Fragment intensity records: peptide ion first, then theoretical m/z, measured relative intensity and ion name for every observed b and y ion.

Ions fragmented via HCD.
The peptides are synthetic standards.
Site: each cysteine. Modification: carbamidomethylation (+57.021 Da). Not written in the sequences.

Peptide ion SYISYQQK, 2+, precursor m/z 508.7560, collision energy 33
m_z: 147.113 intensity: 64 assignment: y1+
m_z: 251.103 intensity: 51 assignment: b2+
m_z: 275.171 intensity: 18 assignment: y2+
m_z: 403.230 intensity: 10 assignment: y3+
m_z: 566.293 intensity: 22 assignment: y4+
m_z: 653.325 intensity: 100 assignment: y5+
m_z: 766.409 intensity: 74 assignment: y6+

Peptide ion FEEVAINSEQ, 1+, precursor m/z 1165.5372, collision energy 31
m_z: 147.076 intensity: 24 assignment: y1+
m_z: 276.119 intensity: 11 assignment: y2+
m_z: 277.118 intensity: 58 assignment: b2+
m_z: 363.151 intensity: 11 assignment: y3+
m_z: 406.161 intensity: 100 assignment: b3+
m_z: 477.194 intensity: 44 assignment: y4+
m_z: 505.229 intensity: 43 assignment: b4+
m_z: 576.266 intensity: 56 assignment: b5+
m_z: 590.278 intensity: 22 assignment: y5+
m_z: 689.350 intensity: 10 assignment: b6+

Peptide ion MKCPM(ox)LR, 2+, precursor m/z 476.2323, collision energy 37
m_z: 175.119 intensity: 31 assignment: y1+
m_z: 260.143 intensity: 31 assignment: b2+
m_z: 266.649 intensity: 5 assignment: y4++
m_z: 288.203 intensity: 10 assignment: y2+
m_z: 346.665 intensity: 5 assignment: y5++
m_z: 410.712 intensity: 12 assignment: y6++
m_z: 420.173 intensity: 38 assignment: b3+
m_z: 435.238 intensity: 5 assignment: y3+
m_z: 532.291 intensity: 100 assignment: y4+
m_z: 692.322 intensity: 79 assignment: y5+
m_z: 820.417 intensity: 12 assignment: y6+

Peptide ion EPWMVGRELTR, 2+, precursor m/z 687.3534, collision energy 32
m_z: 175.119 intensity: 16 assignment: y1+
m_z: 389.251 intensity: 6 assignment: y3+
m_z: 574.306 intensity: 3 assignment: y9++
m_z: 622.832 intensity: 100 assignment: y10++

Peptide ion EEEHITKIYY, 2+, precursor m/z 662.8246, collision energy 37
m_z: 182.081 intensity: 37 assignment: y1+
m_z: 259.092 intensity: 15 assignment: b2+
m_z: 345.145 intensity: 57 assignment: y2+
m_z: 388.135 intensity: 3 assignment: b3+
m_z: 469.261 intensity: 5 assignment: y7++
m_z: 490.756 intensity: 3 assignment: b8++
m_z: 525.194 intensity: 100 assignment: b4+
m_z: 586.324 intensity: 4 assignment: y4+
m_z: 638.278 intensity: 55 assignment: b5+
m_z: 687.371 intensity: 8 assignment: y5+
m_z: 739.326 intensity: 27 assignment: b6+
m_z: 800.455 intensity: 3 assignment: y6+
m_z: 867.421 intensity: 19 assignment: b7+
m_z: 980.505 intensity: 6 assignment: b8+

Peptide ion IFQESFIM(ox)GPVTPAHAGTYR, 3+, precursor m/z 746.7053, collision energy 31
m_z: 175.119 intensity: 10 assignment: y1+
m_z: 261.160 intensity: 27 assignment: b2+
m_z: 338.182 intensity: 4 assignment: y2+
m_z: 352.677 intensity: 12 assignment: y6++
m_z: 388.196 intensity: 2 assignment: y7++
m_z: 389.218 intensity: 15 assignment: b3+
m_z: 436.722 intensity: 22 assignment: y8++
m_z: 439.230 intensity: 3 assignment: y3+
m_z: 487.246 intensity: 19 assignment: y9++
m_z: 496.251 intensity: 19 assignment: y4+
m_z: 518.261 intensity: 6 assignment: b4+
m_z: 536.780 intensity: 1 assignment: y10++
m_z: 567.289 intensity: 23 assignment: y5+
m_z: 585.307 intensity: 16 assignment: y11++
m_z: 605.293 intensity: 7 assignment: b5+
m_z: 613.817 intensity: 34 assignment: y12++
m_z: 687.335 intensity: 37 assignment: y13++
m_z: 704.347 intensity: 18 assignment: y6+
m_z: 743.877 intensity: 18 assignment: y14++
m_z: 752.361 intensity: 4 assignment: b6+
m_z: 775.385 intensity: 9 assignment: y7+
m_z: 817.411 intensity: 8 assignment: y15++
m_z: 860.927 intensity: 16 assignment: y16++
m_z: 872.437 intensity: 100 assignment: y8+
m_z: 925.449 intensity: 13 assignment: y17++
m_z: 973.485 intensity: 32 assignment: y9+
m_z: 989.478 intensity: 4 assignment: y18++
m_z: 1063.012 intensity: 1 assignment: y19++
m_z: 1072.553 intensity: 6 assignment: y10+
m_z: 1169.606 intensity: 20 assignment: y11+
m_z: 1226.628 intensity: 40 assignment: y12+
m_z: 1373.663 intensity: 10 assignment: y13+
m_z: 1486.747 intensity: 1 assignment: y14+

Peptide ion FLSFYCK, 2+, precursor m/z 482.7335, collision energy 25
m_z: 147.113 intensity: 1 assignment: y1+
m_z: 261.160 intensity: 21 assignment: b2+
m_z: 307.143 intensity: 7 assignment: y2+
m_z: 348.192 intensity: 2 assignment: b3+
m_z: 409.199 intensity: 1 assignment: y6++
m_z: 470.207 intensity: 9 assignment: y3+
m_z: 617.275 intensity: 8 assignment: y4+
m_z: 704.307 intensity: 100 assignment: y5+
m_z: 817.391 intensity: 11 assignment: y6+

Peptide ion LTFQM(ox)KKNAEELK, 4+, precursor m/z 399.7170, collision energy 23
m_z: 147.113 intensity: 2 assignment: y1+
m_z: 215.139 intensity: 5 assignment: b2+
m_z: 260.197 intensity: 7 assignment: y2+
m_z: 412.220 intensity: 1 assignment: y10+++
m_z: 461.243 intensity: 53 assignment: y11+++
m_z: 494.926 intensity: 100 assignment: y12+++
m_z: 553.797 intensity: 3 assignment: y9++
m_z: 617.827 intensity: 7 assignment: y10++
m_z: 668.832 intensity: 1 assignment: b11++
m_z: 691.361 intensity: 2 assignment: y11++

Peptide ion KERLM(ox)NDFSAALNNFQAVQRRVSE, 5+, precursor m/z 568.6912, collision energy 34
m_z: 148.060 intensity: 27 assignment: y1+
m_z: 258.145 intensity: 1 assignment: b2+
m_z: 358.200 intensity: 1 assignment: y9+++
m_z: 379.850 intensity: 2 assignment: b9+++
m_z: 387.714 intensity: 2 assignment: y6++
m_z: 394.708 intensity: 2 assignment: b6++
m_z: 407.223 intensity: 1 assignment: y10+++
m_z: 427.208 intensity: 2 assignment: b11+++
m_z: 437.249 intensity: 5 assignment: y7++
m_z: 452.221 intensity: 26 assignment: b7++
m_z: 472.767 intensity: 32 assignment: y8++
m_z: 490.262 intensity: 4 assignment: y4+
m_z: 525.755 intensity: 18 assignment: b8++
m_z: 536.797 intensity: 67 assignment: y9++
m_z: 540.931 intensity: 1 assignment: b14+++
m_z: 568.304 intensity: 11 assignment: y15+++
m_z: 569.271 intensity: 35 assignment: b9++
m_z: 604.790 intensity: 62 assignment: b10++
m_z: 610.331 intensity: 60 assignment: y10++
m_z: 640.309 intensity: 62 assignment: b11++
m_z: 667.352 intensity: 66 assignment: y11++
m_z: 674.365 intensity: 3 assignment: b5+
m_z: 696.851 intensity: 9 assignment: b12++
m_z: 724.374 intensity: 100 assignment: y12++
m_z: 753.872 intensity: 5 assignment: b13++
m_z: 780.916 intensity: 17 assignment: y13++
m_z: 788.408 intensity: 2 assignment: b6+
m_z: 810.894 intensity: 2 assignment: b14++
m_z: 816.434 intensity: 8 assignment: y14++
m_z: 851.953 intensity: 2 assignment: y15++
m_z: 903.435 intensity: 3 assignment: b7+
m_z: 904.449 intensity: 1 assignment: y23+++
m_z: 1050.504 intensity: 2 assignment: b8+
m_z: 1208.573 intensity: 1 assignment: b10+